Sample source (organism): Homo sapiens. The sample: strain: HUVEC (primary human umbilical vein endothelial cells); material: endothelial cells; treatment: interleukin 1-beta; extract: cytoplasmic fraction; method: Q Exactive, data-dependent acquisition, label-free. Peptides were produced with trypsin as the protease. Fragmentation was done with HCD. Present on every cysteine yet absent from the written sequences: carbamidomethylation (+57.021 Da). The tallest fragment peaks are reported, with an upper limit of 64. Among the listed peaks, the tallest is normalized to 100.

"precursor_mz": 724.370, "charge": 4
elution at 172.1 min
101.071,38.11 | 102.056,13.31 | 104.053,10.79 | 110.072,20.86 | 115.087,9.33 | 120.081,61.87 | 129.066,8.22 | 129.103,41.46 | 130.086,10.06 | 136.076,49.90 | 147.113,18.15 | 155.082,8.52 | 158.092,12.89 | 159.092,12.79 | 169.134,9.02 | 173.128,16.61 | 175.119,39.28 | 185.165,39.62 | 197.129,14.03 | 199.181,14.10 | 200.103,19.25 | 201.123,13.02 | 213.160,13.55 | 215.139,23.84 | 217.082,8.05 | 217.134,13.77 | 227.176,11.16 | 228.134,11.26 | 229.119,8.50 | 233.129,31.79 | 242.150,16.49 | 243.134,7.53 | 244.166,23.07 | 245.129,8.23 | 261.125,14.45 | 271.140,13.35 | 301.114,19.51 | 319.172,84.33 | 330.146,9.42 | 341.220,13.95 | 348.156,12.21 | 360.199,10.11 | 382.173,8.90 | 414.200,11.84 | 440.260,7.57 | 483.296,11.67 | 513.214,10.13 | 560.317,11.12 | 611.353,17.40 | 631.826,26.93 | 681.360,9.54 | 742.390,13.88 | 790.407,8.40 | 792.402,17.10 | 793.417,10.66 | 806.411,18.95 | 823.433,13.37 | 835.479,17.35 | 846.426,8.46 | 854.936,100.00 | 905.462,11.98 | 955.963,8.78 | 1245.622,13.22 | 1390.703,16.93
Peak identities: 175.119 -> y1+ +R; 319.172 -> y3+ +GS; 823.433 -> y7+; 631.826 -> y11++; 681.360 -> y12++ +V; 806.411 -> y14++ +YS; 854.936 -> y15++ +P; 955.963 -> y17++ +SD; 1390.703 -> y25++; 213.160 -> b2+ +LV; 341.220 -> b3+ +Q; 483.296 -> b5+ +AA; 611.353 -> b6+ +Q; 742.390 -> b7+ +M; 158.092 -> y1-NH3+; 1245.622 -> y11-NH3+; 846.426 -> y15-NH3++; 185.165 -> a2+; 169.134 -> int VP-CO; 197.129 -> int VP; 199.181 -> int LI-CO; 200.103 -> int QA; 201.123 -> int ID-CO; 227.176 -> int LI; 228.134 -> int VQ; 229.119 -> int ID; 233.129 -> int PY-CO; 242.150 -> int LQ; 261.125 -> int PY; 271.140 -> int QAA; 330.146 -> int PYS-H2O; 348.156 -> int PYS; 101.071 -> immonium Q; 104.053 -> immonium M; 136.076 -> immonium Y
Leading candidate: LVQAAQMLQSDPYSVPARDYLIDGSR picked at isotope +1, probable
Modifications: none
Elemental formula: C126H201N35O41S
Calculated mass: 2892.4440 Da
Explained intensity: 63%
Bonds covered: 14 of 25
Protein match: Vinculin (VCL, P18206)
Order not shown by the fragments: L8-Q9, S10-D11, Y13-S14, P16-D19, Y20-D23, G24-S25